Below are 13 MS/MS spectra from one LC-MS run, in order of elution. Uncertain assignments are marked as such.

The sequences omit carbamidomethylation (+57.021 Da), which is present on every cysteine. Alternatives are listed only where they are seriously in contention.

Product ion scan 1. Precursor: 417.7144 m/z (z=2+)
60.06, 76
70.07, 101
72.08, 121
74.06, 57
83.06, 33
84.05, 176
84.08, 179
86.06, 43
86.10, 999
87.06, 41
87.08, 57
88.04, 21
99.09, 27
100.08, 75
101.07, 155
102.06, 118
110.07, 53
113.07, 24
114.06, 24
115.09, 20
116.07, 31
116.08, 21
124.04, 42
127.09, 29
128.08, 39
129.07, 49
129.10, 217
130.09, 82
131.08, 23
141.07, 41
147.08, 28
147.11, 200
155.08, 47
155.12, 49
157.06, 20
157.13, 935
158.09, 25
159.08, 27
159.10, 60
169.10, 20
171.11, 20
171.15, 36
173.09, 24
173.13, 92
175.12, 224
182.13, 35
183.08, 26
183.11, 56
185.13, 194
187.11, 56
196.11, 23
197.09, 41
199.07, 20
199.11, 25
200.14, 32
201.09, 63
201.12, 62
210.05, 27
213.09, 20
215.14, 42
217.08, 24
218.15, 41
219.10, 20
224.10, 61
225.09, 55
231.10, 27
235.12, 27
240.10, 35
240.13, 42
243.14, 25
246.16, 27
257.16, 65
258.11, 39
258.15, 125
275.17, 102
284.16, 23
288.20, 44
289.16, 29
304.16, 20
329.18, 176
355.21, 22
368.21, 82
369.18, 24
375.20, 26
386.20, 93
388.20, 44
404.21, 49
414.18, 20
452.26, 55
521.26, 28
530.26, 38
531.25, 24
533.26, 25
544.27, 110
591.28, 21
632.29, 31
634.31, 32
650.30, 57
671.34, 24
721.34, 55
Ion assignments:
147.11,y1
275.17,y2
404.21,y3
533.26,y4
634.31,y5
721.34,y6
201.12,b2
129.10,y1-18
130.09,y1-17
257.16,y2-18
258.15,y2-17
386.20,y3-18
183.11,b2-18
284.16,b3-18
173.13,a2
74.06,T immonium
84.05,E-18 immonium
84.08,K-17 immonium
86.10,L/I immonium
101.07,Q immonium
102.06,E immonium
Putative peptide: LSTEEQK, probability 0.95
Intensity explained: 40%; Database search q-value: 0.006

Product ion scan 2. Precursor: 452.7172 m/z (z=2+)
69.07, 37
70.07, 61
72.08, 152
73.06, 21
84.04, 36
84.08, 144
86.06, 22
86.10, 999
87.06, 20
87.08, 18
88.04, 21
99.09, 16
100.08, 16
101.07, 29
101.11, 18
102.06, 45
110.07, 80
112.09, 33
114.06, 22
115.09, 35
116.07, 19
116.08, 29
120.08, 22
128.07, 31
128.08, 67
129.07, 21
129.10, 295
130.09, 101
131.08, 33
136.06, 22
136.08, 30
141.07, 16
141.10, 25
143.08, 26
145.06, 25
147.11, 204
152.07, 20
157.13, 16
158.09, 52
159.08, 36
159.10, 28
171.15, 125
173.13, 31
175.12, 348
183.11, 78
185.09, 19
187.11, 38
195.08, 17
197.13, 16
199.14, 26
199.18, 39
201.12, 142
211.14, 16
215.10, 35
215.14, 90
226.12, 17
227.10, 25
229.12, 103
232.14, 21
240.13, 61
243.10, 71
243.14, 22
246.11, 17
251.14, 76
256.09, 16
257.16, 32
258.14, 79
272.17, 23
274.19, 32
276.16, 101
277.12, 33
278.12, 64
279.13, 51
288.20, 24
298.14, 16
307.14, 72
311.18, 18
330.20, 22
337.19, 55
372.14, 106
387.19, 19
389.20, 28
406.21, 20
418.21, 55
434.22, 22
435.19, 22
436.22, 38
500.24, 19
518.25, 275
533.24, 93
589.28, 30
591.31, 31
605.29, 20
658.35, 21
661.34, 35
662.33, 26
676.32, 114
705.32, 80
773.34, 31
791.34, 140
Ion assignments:
147.11,y1
276.16,y2
676.32,y6
791.34,y7
229.12,b2
500.24,b5
129.10,y1-18
130.09,y1-17
258.14,y2-18
387.19,y3-18
773.34,y7-18
201.12,a2
84.04,E-18 immonium
84.08,K-17 immonium
86.10,L/I immonium
88.04,D immonium
101.11,K immonium
102.06,E immonium
Putative peptide: IDAAEEEK, probability 0.70; alternatively none of these, probability 0.30

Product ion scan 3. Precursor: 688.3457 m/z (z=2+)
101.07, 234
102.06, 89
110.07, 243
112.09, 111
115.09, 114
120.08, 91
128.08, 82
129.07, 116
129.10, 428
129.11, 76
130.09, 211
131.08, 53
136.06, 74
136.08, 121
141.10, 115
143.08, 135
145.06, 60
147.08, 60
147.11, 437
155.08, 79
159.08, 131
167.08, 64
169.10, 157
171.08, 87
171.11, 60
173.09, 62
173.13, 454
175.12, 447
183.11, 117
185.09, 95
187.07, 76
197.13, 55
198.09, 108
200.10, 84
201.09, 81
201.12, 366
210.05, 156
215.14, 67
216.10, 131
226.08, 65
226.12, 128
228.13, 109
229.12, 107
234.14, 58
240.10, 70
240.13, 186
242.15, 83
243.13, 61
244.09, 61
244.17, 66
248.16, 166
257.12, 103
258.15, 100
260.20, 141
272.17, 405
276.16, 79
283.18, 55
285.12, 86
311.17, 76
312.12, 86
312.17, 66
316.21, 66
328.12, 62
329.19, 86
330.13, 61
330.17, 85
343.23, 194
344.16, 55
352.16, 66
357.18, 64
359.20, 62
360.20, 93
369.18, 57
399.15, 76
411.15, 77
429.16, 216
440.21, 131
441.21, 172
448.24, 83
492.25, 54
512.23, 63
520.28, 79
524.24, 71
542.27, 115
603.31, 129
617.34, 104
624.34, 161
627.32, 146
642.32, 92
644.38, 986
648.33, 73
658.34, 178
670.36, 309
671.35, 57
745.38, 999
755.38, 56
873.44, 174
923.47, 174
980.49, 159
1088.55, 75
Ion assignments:
175.12,y1
272.17,y2
648.33,y6
745.38,y7
873.44,y8
1088.55,y10
201.12,b2
492.25,y9-18^2+
183.11,b2-18
357.18,b4-18
173.13,a2
344.16,int(SQQ)
441.21,int(SQQP)
101.07,Q immonium
112.09,R-17 immonium
129.11,R immonium
Putative peptide: LSSSQQPSTSTPR, probability 0.90
Intensity explained: 28%; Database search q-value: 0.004

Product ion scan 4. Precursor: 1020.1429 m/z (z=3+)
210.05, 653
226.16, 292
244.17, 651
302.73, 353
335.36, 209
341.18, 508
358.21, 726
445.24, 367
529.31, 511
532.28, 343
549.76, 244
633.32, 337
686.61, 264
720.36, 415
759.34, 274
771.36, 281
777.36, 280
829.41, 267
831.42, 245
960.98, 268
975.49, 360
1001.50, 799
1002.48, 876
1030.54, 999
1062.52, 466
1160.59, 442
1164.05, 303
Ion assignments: none
Putative peptide: no reliable match

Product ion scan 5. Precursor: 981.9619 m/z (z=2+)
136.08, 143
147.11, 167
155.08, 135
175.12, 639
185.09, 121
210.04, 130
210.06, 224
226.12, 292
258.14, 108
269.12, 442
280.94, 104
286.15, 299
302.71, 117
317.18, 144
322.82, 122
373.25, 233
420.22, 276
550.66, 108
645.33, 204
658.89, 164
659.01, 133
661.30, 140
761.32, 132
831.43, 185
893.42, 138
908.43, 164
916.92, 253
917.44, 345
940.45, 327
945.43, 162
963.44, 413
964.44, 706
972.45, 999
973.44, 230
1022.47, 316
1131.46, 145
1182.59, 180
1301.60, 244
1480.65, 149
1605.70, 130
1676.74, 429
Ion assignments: none
Putative peptide: no reliable match

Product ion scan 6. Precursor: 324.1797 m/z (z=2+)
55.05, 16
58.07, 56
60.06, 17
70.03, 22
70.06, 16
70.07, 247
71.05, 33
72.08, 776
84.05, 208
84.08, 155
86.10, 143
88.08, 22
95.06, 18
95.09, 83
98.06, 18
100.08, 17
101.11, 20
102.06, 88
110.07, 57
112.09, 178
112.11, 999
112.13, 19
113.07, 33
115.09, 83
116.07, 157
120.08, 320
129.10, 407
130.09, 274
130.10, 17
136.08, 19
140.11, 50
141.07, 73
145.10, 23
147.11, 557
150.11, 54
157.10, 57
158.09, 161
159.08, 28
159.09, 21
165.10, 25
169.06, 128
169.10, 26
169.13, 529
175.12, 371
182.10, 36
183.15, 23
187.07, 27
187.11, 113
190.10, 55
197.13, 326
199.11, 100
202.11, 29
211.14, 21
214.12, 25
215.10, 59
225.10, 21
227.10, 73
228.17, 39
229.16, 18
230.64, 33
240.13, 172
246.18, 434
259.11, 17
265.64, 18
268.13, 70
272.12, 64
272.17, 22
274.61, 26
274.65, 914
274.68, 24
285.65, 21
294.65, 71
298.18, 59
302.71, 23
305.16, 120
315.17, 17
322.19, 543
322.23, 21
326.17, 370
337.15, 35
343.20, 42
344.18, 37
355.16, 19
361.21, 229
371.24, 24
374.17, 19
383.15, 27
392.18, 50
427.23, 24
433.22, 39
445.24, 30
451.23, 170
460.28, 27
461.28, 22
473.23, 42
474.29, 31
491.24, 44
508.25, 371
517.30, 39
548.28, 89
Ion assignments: none
Putative peptide: no confident match

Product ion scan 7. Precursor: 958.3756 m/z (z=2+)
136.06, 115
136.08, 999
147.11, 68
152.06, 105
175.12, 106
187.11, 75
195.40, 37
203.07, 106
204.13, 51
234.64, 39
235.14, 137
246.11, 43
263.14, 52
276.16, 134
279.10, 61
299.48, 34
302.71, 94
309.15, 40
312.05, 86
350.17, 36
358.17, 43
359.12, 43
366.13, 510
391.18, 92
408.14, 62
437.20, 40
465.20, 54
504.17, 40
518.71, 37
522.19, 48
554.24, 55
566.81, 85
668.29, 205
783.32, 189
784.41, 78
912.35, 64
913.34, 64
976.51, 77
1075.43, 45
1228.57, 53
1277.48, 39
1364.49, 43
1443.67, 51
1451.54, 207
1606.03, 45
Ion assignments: none
Putative peptide: no confident match

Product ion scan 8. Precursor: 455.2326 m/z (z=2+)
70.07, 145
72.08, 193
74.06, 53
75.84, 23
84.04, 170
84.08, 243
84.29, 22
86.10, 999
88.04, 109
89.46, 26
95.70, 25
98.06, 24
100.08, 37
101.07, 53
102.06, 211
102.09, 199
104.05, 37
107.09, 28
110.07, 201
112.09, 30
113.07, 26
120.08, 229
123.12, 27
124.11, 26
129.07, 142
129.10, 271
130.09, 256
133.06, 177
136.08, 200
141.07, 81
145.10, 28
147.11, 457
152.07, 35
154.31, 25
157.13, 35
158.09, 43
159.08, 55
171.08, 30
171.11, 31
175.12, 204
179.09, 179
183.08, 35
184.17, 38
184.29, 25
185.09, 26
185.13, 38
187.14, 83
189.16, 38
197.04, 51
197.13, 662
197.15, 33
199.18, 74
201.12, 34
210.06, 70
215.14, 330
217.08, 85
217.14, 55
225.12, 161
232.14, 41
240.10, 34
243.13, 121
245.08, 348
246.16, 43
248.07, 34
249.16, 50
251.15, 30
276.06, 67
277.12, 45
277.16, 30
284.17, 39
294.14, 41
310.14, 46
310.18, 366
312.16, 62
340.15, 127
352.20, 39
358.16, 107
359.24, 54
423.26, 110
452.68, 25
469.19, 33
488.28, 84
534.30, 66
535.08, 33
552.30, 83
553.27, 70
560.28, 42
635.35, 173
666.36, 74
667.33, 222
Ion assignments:
147.11,y1
310.18,y2
423.26,y3
552.30,y4
667.33,y5
243.13,b2
358.16,b3
129.10,y1-18
130.09,y1-17
534.30,y4-18
225.12,b2-18
340.15,b3-18
469.19,b4-18
102.06,a1
215.14,a2
84.04,E-18 immonium
84.08,K-17 immonium
86.10,L/I immonium
88.04,D immonium
136.08,Y immonium
Putative peptide: ELDELYK, probability 0.50; alternatively ELDEIYK, probability 0.25; alternatively none of these, probability 0.25
These differ only by I and L, which have the same mass.

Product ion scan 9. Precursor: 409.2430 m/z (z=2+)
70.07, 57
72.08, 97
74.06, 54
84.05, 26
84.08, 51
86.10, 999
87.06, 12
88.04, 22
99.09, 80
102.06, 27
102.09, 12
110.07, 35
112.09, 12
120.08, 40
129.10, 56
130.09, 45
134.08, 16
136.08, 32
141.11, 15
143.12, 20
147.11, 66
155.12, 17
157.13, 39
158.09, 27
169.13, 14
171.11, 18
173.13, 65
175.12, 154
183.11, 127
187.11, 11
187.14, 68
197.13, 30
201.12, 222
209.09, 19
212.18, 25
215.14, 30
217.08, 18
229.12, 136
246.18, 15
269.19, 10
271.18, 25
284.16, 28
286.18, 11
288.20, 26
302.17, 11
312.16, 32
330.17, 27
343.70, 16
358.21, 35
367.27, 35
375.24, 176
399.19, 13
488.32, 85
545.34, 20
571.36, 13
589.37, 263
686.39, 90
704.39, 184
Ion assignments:
175.12,y1
288.20,y2
375.24,y3
488.32,y4
589.37,y5
704.39,y6
229.12,b2
330.17,b3
158.09,y1-17
271.18,y2-17
358.21,y3-17
571.36,y5-18
286.18,y5-18^2+
686.39,y6-18
343.70,y6-18^2+
312.16,b3-18
201.12,a2
302.17,a3
187.14,int(TL-28)
197.13,int(TL-18)
215.14,int(TL)
217.08,int(DT)
74.06,T immonium
86.10,L/I immonium
88.04,D immonium
112.09,R-17 immonium
Putative peptide: LDTLSIR, probability 0.95
Intensity explained: 71%; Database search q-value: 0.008

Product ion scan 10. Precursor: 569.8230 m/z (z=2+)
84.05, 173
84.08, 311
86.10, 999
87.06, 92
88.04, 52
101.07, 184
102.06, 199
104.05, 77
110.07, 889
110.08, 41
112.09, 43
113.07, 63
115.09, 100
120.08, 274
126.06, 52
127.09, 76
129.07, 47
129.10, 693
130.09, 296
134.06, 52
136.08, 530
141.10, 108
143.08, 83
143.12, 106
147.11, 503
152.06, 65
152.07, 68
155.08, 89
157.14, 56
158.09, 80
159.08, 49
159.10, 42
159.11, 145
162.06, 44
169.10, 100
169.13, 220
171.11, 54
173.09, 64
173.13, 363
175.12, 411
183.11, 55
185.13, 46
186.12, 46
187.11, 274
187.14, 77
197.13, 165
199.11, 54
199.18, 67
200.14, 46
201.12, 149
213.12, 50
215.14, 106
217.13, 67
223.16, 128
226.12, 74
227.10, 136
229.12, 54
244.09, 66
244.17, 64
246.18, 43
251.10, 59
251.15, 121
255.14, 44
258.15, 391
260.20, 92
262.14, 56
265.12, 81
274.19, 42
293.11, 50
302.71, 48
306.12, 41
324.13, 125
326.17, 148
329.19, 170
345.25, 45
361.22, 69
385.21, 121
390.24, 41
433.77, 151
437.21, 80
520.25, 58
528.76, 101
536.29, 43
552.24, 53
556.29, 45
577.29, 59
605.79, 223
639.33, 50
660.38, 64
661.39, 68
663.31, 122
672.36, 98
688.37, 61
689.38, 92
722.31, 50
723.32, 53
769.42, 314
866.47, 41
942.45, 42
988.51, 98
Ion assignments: none
Putative peptide: none found

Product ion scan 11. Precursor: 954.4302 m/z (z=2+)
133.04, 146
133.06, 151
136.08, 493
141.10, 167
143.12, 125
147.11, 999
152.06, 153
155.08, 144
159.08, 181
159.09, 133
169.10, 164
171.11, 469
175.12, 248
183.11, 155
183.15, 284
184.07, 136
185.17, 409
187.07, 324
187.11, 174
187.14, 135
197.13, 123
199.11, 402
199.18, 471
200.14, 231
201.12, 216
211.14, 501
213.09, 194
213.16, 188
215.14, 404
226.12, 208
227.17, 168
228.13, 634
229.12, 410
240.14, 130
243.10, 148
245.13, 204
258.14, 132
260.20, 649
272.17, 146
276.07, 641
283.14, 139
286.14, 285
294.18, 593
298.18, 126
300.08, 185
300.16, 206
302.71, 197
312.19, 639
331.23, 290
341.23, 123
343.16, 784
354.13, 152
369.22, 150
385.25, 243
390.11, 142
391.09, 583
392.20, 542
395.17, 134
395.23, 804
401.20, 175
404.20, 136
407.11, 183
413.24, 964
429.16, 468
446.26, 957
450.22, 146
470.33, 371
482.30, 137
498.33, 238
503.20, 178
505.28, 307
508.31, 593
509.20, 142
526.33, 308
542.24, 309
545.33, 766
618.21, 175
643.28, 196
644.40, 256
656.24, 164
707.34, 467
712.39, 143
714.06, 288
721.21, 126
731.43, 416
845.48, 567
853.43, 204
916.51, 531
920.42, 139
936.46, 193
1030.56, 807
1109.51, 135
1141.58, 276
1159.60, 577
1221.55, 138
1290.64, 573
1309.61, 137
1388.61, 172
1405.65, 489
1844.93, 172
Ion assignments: none
Putative peptide: no reliable match

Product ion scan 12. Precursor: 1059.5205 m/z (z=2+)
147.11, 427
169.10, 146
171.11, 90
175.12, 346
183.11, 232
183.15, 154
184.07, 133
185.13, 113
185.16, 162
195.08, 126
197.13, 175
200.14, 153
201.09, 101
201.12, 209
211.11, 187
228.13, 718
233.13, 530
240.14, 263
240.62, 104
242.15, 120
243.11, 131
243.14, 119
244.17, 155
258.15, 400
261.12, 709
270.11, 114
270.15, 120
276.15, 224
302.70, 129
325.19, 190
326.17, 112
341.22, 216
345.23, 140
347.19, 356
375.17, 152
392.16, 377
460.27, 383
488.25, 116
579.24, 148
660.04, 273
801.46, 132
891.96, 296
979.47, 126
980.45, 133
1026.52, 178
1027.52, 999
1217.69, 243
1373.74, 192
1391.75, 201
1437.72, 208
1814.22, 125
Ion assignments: none
Putative peptide: no confident match

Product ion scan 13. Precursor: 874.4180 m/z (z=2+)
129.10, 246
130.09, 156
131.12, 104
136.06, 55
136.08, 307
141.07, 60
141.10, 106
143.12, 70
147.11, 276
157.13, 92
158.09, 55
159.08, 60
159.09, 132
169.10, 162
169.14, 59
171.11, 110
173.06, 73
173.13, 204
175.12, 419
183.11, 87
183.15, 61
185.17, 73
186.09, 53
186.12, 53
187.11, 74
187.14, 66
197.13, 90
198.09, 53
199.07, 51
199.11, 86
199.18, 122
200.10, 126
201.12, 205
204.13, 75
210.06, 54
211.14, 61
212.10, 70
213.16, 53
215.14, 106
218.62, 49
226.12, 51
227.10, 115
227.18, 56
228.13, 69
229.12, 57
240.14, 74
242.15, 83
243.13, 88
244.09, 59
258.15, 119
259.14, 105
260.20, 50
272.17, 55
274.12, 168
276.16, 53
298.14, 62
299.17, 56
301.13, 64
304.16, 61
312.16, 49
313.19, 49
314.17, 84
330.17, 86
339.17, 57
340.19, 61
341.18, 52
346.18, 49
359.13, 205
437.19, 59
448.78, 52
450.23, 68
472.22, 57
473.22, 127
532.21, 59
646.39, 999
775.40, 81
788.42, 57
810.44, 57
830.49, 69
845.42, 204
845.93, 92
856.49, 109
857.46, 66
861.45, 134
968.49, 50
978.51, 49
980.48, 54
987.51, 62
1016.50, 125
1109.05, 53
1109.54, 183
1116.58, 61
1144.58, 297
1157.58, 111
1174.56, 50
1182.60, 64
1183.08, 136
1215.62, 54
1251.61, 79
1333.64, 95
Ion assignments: none
Putative peptide: unassigned

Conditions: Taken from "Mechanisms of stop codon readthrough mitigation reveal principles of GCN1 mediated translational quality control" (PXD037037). The study covers Caenorhabditis elegans and Homo sapiens. The digesting enzyme was trypsin. Data were collected with HCD fragmentation on Q Exactive HF.